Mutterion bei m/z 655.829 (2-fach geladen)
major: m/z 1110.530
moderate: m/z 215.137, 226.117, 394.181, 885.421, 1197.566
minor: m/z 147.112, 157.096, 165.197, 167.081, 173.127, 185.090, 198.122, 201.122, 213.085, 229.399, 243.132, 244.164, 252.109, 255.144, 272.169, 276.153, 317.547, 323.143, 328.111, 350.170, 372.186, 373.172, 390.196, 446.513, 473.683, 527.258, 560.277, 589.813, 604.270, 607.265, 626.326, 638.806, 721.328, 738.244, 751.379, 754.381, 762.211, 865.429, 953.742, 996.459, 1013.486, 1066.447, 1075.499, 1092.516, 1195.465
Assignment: LSPQMQVHQDK
Certainty: 99%
Matched intensity: 67%
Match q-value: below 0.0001
Protein match: Nucleosome-remodeling factor subunit BPTF (BPTF, Q12830)
Measured neutral mass: 1309.643 Da
Order not shown by the fragments: Q9-D10
What each peak is:
147.112	y1
157.096	int SP-CO
167.081	int SP-H2O
173.127	a2
185.090	int SP
198.122	int PQ-CO
201.122	b2
226.117	int PQ
372.186	y3-H2O
373.172	y3-NH3
390.196	y3
527.258	y4
626.326	y5
754.381	y6
885.421	y7
996.459	y8-NH3
1013.486	y8
1092.516	y9-H2O
1110.530	y9
1197.566	y10

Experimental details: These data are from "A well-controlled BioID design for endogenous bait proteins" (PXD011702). Taxonomy: Homo sapiens. Experimental condition: strain: HCT116; material: cells; treatment: doxorubicin and biotin; dose: doxorubicin 1 µM; biotin 50 µM; time: 24 h; medium: McCoy's 5A with dialyzed FBS; extract: streptavidin enrichment of biotinylated proteins. Proteolytic enzyme: trypsin. Acquisition was done on Q Exactive. Fragment peaks have been charge-reduced to 1+ wherever their charge could be determined.